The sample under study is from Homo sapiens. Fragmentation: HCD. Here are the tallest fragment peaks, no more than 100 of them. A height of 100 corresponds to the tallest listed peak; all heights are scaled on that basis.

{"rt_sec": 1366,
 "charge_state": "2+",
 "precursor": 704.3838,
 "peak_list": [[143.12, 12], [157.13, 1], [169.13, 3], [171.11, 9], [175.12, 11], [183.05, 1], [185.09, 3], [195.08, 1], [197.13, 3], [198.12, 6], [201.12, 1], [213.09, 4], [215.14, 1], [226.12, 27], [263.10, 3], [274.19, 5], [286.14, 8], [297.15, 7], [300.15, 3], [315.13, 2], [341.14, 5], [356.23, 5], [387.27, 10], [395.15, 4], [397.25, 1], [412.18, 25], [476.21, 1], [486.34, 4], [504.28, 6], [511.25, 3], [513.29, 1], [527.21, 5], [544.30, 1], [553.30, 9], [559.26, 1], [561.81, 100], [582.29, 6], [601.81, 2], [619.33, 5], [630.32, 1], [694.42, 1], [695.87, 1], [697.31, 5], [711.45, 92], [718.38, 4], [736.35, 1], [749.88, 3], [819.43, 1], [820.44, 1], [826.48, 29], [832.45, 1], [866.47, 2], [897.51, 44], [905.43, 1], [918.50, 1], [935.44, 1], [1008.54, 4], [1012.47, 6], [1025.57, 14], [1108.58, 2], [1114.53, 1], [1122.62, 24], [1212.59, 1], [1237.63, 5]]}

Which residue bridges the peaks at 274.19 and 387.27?
The spacing of 113.08 matches leucine or isoleucine (L/I), whose residue mass is 113.08.

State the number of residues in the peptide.
Length: 13 residues.

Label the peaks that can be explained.
a2 143.12 | b2 171.11 | y1 175.12 | DP-CO internal 185.09 | PQ-CO internal 198.12 | DP internal 213.09 | PQ internal 226.12 | y2 274.19 | b3 286.14 | PQA internal 297.15 | QAD internal 315.13 | DPQ internal 341.14 | y6++ 356.23 | y3 387.27 | DPQA internal 412.18 | y4 486.34 | y9-H2O++ 504.28 | b5 511.25 | y9++ 513.29 | y10-NH3++ 553.30 | y10++ 561.81 | b6 582.29 | y11++ 619.33 | y6-NH3 694.42 | precursor-NH3++ 695.87 | b7 697.31 | y6 711.45 | y7 826.48 | y8 897.51 | y9-NH3 1008.54 | y9 1025.57 | y10 1122.62

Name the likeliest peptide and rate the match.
{"GLDPQADPQVLVR": "99%"}

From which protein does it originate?
Cell cycle and apoptosis regulator protein 2 (CCAR2, Q8N163), residues 370 to 382.

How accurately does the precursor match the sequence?
Against the calculated m/z of 704.3832, the error is +0.9 ppm.

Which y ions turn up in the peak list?
y1, y2, y3, y4, y6, y7, y8, y9, y10 and y11.

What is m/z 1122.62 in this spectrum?
m/z: 1122.62 | Ion: y10 | Description: the last 10 residues (PQADPQVLVR), charge 1+